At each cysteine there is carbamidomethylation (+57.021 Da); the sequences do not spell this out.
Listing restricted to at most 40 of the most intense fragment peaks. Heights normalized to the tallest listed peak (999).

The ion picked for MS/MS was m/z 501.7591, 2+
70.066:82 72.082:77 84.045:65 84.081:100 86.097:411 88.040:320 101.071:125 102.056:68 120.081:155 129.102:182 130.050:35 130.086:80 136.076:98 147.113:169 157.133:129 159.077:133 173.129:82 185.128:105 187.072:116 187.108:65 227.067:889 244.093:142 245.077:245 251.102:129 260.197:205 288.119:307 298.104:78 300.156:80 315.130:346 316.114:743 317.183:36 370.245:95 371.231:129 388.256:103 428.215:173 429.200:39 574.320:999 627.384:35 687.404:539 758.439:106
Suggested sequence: [+42.0106]-SDALADQLK [99%]
Calculated monoisotopic mass: 1001.5029 Da
Error: +0.7 ppm
Matched intensity: 91%
Bonds covered: 7 of 8
Neutral mass: 1001.504 Da
Residues the ladder does not order: A5-D6
Fragment assignments: [(147.113, "y1"), (260.197, "y2"), (388.256, "y3"), (574.320, "y5"), (687.404, "y6"), (758.439, "y7"), (130.050, "b1"), (245.077, "b2"), (316.114, "b3"), (429.200, "b4"), (129.102, "y1-H2O"), (130.086, "y1-NH3"), (370.245, "y3-H2O"), (371.231, "y3-NH3"), (227.067, "b2-H2O"), (298.104, "b3-H2O"), (102.056, "a1"), (288.119, "a3"), (157.133, "internal AL-CO"), (159.077, "internal DA-CO"), (185.128, "internal AL"), (187.072, "internal DA"), (244.093, "internal DQ"), (300.156, "internal DAL"), (315.130, "internal ADQ"), (428.215, "internal LADQ"), (84.045, "Q-NH3 immonium"), (84.081, "K-NH3 immonium"), (86.097, "L/I immonium"), (88.040, "D immonium"), (101.071, "Q immonium")]

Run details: Sampled organism(s): Verticillium dahliae JR2. The enzyme used for digestion was trypsin. Acquisition was done on Q Exactive HF. Fragment m/z values are singly charged equivalents where a charge could be assigned, and as recorded otherwise.